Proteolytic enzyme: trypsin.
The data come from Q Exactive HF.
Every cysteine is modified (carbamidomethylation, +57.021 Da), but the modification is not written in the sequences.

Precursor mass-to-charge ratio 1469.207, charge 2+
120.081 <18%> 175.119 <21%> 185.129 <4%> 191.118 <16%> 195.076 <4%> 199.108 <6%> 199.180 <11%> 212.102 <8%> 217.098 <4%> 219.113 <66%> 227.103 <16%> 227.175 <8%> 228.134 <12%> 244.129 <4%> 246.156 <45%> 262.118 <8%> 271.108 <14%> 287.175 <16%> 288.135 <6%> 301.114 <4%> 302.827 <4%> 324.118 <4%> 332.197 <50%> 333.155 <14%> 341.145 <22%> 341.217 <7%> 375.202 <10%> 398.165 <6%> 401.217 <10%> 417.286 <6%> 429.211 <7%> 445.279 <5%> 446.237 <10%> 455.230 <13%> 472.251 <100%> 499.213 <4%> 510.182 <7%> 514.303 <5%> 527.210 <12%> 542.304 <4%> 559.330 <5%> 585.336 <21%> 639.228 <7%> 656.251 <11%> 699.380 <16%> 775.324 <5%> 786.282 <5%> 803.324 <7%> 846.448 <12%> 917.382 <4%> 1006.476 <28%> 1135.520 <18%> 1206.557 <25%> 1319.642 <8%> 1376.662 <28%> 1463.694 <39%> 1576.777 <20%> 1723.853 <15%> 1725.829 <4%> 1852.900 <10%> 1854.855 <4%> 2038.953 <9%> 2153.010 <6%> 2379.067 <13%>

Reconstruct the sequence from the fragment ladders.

In neutral form, the 2+ precursor at m/z 1469.207 has a mass of 2936.399 Da.

Take water plus a proton (19.018) as the start and read the y series from the C-terminus:
y1 175.119: +156.101 = R
y2 246.156: +71.037 = A
y3 375.202: +129.046 = E
y4 472.251: +97.049 = P
y5 585.336: +113.085 = L/I
y6 699.380: +114.044 = N
y7 846.448: +147.068 = F
y8 1006.476: +160.028 = C(+57.02)
y9 1135.520: +129.044 = E
y10 1206.557: +71.037 = A
y11 1319.642: +113.085 = L/I
y12 1376.662: +57.020 = G
y13 1463.694: +87.032 = S
y14 1576.777: +113.083 = L/I
y15 1723.853: +147.076 = F
y16 1852.900: +129.047 = E
y18 2038.953: +186.053 = a gap that could be A + D, or E + G
y19 2153.010: +114.057 = N
End of the y ladder to MH+: 784.40 = a gap, not read here

b ions in order from the N-terminus, measured from a proton (1.007):
b2 219.113: +218.106 = a gap that could be A + F
b3 332.197: +113.084 = L/I
b4 445.279: +113.082 = L/I

Across the two ladders, b 445.279 to the complement of y 2153.010: 340.12 = a gap, not read here

Partial sequence: [218.106]LL[340.12]N[186.053]EFLSGLAECFNLPEAR. L is written for L/I.

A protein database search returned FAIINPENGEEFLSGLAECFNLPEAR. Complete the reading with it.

218.106 = FA (calculated 218.106)
340.12 = NPE (calculated 340.138)
186.053 = GE (calculated 186.064)
Whole peptide: calculated 2936.401 Da, measured 2936.399.

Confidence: 99%
Annotation:
mz,ion
120.081,imm(F)
175.119,y1
185.129,internal AI
191.118,a2
199.108,internal PE-CO
199.180,internal II-CO
212.102,internal NP
219.113,b2
227.103,internal PE
227.175,internal II
228.134,internal IN
246.156,y2
262.118,internal FN
301.114,internal ENG
332.197,b3
341.145,internal NPE
341.217,internal IIN
375.202,y3
398.165,internal PENG
417.286,a4
445.279,b4
472.251,y4
527.210,internal PENGE
585.336,y5
656.251,internal PENGEE
699.380,y6
846.448,y7
1006.476,y8
1135.520,y9
1206.557,y10
1319.642,y11
1376.662,y12
1463.694,y13
1576.777,y14
1723.853,y15
1852.900,y16
2038.953,y18
2153.010,y19